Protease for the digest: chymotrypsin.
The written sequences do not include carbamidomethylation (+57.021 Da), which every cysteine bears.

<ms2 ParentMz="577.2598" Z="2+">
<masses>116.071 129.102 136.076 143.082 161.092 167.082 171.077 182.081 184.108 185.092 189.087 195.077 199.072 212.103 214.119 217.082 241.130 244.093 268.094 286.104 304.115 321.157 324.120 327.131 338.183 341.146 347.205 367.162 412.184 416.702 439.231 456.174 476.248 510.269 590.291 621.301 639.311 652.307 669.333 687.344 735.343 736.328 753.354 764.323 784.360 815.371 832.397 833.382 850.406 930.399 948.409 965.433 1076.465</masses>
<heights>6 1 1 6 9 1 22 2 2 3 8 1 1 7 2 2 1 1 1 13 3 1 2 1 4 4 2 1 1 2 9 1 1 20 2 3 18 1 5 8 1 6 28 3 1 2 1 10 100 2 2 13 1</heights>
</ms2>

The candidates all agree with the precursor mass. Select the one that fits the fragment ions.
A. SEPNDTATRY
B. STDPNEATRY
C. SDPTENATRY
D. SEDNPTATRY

Answer: B

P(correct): 99%
Identified fragments: [(136.076, "imm Y"), (161.092, "a2"), (171.077, "b2-18"), (182.081, "y1"), (184.108, "int PN-28"), (189.087, "b2"), (199.072, "int TD-18"), (212.103, "int PN"), (217.082, "int TD"), (244.093, "int NE"), (286.104, "b3-18"), (304.115, "b3"), (321.157, "y2-17"), (327.131, "int DPN"), (338.183, "y2"), (341.146, "int PNE"), (412.184, "int PNEA"), (416.702, "y7-18^2"), (439.231, "y3"), (456.174, "int DPNE"), (510.269, "y4"), (621.301, "y5-18"), (639.311, "y5"), (669.333, "int PNEATR"), (735.343, "y6-18"), (736.328, "y6-17"), (753.354, "y6"), (832.397, "y7-18"), (833.382, "y7-17"), (850.406, "y7"), (948.409, "y8-17"), (965.433, "y8")]